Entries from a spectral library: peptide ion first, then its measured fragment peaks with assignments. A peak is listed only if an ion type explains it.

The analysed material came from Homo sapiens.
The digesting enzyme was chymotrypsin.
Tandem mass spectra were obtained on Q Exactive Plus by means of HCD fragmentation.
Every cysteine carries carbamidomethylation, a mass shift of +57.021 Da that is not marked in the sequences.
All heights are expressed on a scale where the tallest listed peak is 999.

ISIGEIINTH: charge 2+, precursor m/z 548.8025
102.055	182	imm E
110.071	999	imm H
138.066	107	y1-H2O
156.076	315	y1
173.128	309	a2
201.123	353	b2
239.113	84	y2-H2O
257.123	108	y2
296.198	93	b3-H2O
300.155	140	int IGE
371.165	186	y3
484.250	279	y4
597.332	124	y5
726.373	131	y6
783.396	402	y7
896.475	178	y8
983.505	199	y9
Reliability: confident, 99%

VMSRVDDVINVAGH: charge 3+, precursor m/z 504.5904
104.053	157	imm M
110.071	473	imm H
156.076	840	y1
195.088	63	y2-H2O
203.120	215	a2
213.100	481	y2
228.134	88	int VAG
231.117	69	b2
284.135	426	y3
383.203	174	y4
402.189	86	b7++
480.221	82	y5-NH3
497.246	456	y5
610.330	142	y6
641.332	171	y12++
706.851	174	y13++
803.369	999	b7
902.438	617	b8
Reliability: confident, 99%

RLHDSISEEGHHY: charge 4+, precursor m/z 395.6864
102.055	344	imm E
110.071	999	imm H
112.087	35	imm R-NH3
136.076	415	imm Y
167.092	36	int GH-CO
173.128	153	int SI-CO
182.081	144	y1
183.112	43	int SI-H2O
189.087	34	int SE-CO
195.088	49	int GH
199.071	40	int SE-H2O
201.123	90	int SI
204.129	128	b3++
217.082	90	int SE
242.197	66	a2
257.114	126	y4++
261.642	249	b4++
270.191	125	b2
275.125	55	int HH
296.153	84	b5-H2O++
301.129	32	y2-H2O
305.158	482	b5++
312.630	120	y5-H2O++
319.139	291	y2
332.145	75	int GHH
352.696	66	b6-H2O++
361.699	55	b6++
377.149	33	y6-H2O++
389.238	36	b3-H2O
391.183	35	parent-H2O++++
405.216	163	b7++
407.250	95	b3
456.198	61	y3
460.730	31	b8-H2O++
513.219	145	y4
522.280	105	b4
534.258	41	b9++
591.296	67	b5-H2O
609.308	210	b5
624.248	83	y5-H2O
722.390	80	b6
771.304	41	y6
791.413	50	b7-H2O
858.336	106	y7
1124.522	49	b10
Reliability: confident, 99%

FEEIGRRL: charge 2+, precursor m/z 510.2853
102.055	59	imm E
120.081	999	imm F
249.123	648	a2
251.166	149	y4++
277.117	590	b2
288.203	85	y2
307.707	483	y5++
363.225	51	y6-H2O++
372.229	675	y6++
406.160	268	b3
436.224	54	b7-NH3++
436.752	94	y7++
444.736	189	b7++
484.298	394	y4-NH3
501.772	187	parent-NH3++
597.382	255	y5-NH3
726.423	574	y6-NH3
732.368	73	b6
743.454	53	y6
855.462	270	y7-NH3
Reliability: confident, 99%

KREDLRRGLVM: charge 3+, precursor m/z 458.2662
101.108	11	a1
102.055	19	imm E
104.053	44	imm M
150.058	74	y1
171.112	14	int GL
268.176	13	b2-NH3
285.204	11	b2
366.222	10	y6++
414.248	22	b3
422.762	999	y7++
452.589	56	parent-NH3+++
469.274	24	b7-NH3++
512.244	31	b4-NH3
529.272	448	b4
554.322	57	b9-NH3++
603.853	30	b10-NH3++
Reliability: confident, 99%